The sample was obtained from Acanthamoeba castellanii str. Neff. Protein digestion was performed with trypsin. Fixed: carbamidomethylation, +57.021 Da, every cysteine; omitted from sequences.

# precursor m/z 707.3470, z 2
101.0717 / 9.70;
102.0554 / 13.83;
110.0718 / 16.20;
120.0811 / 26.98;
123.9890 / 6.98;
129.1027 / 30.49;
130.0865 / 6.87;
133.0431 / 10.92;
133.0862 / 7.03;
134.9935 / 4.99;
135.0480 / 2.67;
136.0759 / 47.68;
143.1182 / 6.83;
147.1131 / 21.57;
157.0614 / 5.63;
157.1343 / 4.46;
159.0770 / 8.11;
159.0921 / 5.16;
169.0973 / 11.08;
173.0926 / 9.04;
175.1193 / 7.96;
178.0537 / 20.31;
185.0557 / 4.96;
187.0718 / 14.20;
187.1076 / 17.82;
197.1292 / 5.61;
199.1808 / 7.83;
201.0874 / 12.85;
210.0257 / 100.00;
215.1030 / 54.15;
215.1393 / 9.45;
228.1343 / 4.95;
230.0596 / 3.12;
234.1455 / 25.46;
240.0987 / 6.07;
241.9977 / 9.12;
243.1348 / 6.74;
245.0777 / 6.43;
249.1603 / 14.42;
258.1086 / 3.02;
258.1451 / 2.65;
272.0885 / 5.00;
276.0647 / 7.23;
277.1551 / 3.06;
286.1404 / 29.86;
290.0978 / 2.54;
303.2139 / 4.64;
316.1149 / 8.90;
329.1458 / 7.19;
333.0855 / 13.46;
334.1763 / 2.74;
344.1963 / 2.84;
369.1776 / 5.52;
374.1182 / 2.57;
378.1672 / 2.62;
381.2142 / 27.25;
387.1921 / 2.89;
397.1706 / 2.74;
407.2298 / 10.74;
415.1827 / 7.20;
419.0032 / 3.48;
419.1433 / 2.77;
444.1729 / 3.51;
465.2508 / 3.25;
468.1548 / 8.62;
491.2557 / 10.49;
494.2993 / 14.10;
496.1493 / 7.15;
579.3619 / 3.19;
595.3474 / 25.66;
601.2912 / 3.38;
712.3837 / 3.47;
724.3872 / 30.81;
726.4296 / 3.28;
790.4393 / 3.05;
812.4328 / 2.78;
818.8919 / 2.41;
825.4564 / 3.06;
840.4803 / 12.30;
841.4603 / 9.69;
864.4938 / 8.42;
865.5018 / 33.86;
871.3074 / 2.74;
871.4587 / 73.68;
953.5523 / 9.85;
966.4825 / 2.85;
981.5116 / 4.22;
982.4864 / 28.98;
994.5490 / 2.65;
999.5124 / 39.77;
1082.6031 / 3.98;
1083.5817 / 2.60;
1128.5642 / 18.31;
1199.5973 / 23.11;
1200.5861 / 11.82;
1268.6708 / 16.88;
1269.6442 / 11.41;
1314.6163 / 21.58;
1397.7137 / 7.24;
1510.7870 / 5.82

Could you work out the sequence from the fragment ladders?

The neutral mass calculated from the precursor m/z 707.3470 and charge 2+ is 1412.679 Da.

From a start of water plus a proton (19.018), the y ions read from the C-terminal end:
y1 147.1131: +128.0953 = K
y2 234.1455: +87.0324 = S
y3 381.2142: +147.0687 = F
y4 494.2993: +113.0851 = L/I
y5 595.3474: +101.0481 = T
y6 724.3872: +129.0398 = E
y7 871.4587: +147.0715 = F
y8 999.5124: +128.0537 = Q
y9 1128.5642: +129.0518 = E
y10 1199.5973: +71.0331 = A
y11 1314.6163: +115.0190 = D
MH+ minus the last y ion: 99.07 = V

b ladder, starting at 1.007 for a proton, read from the N-terminus:
b2 215.1030: +214.0957 = tentatively D + V, order unknown
b3 286.1404: +71.0374 = A
b4 415.1827: +129.0423 = E

The matching peptide is VDAEQFETLFSK; 1412.682 Da is its calculated mass. The mass differences alone cannot distinguish L from I.

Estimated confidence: very high
Peak annotations: y7+ (871.4587), b2+ (215.1030), y8+ (999.5124), y6+ (724.3872), y1-H2O+ (129.1027), b3+ (286.1404), y8-NH3+ (982.4864), y3+ (381.2142), Imm-F (120.0811), y5+ (595.3474), y2+ (234.1455), y10+ (1199.5973), y11+ (1314.6163), y1+ (147.1131), y9+ (1128.5642), a2+ (187.1076), DA internal (187.0718), y4+ (494.2993), Imm-E (102.0554), AE internal (201.0874), y8-H2O++ (491.2557), Imm-Q (101.0717), TL internal (215.1393), AE-CO internal (173.0926), DAE internal (316.1149), DA-CO internal (159.0770), b4+ (415.1827), AEQ internal (329.1458), y1-NH3+ (130.0865), EQ-H2O internal (240.0987), TL-H2O internal (197.1292), y8-H2O+ (981.5116), DAEQ internal (444.1729), EQ internal (258.1086), b4-H2O+ (397.1706), a3+ (258.1451), FET internal (378.1672)